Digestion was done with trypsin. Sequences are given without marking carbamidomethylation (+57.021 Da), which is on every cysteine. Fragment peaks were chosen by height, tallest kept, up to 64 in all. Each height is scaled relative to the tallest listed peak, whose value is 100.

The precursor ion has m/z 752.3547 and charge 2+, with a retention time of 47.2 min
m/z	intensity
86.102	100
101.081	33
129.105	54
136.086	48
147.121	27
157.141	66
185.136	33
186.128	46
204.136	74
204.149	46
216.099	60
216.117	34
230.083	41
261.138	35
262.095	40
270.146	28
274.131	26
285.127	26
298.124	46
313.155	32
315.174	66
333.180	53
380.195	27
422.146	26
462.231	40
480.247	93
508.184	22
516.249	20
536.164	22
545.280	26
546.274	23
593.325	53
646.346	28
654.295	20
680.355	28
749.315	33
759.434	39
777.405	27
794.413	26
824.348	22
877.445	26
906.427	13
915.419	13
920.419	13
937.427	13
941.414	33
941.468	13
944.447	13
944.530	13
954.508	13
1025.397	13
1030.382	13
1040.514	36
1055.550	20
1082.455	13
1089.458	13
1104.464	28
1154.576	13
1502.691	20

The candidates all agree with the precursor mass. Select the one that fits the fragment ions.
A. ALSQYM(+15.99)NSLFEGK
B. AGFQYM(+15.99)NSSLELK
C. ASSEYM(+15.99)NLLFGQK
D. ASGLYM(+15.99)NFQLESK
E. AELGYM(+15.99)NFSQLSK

Candidate A. Matched ions (b and y): 9 for A, 0 for B, 0 for C, 1 for D and 0 for E.

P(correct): 99%
Interpreted peaks: y(2) 204.136, y(3) 333.180, y(4) 480.247, y(5) 593.325, y(6) 680.355, y(7) 794.413, y(8) 941.414, y(9) 1104.464, b(7) 824.348, y(1)-H2O 129.105, y(3)-H2O 315.174, y(4)-H2O 462.231, y(7)-NH3 777.405, y(8)-CH4SO 877.445, b(5)-H2O 545.280, b(5)-NH3 546.274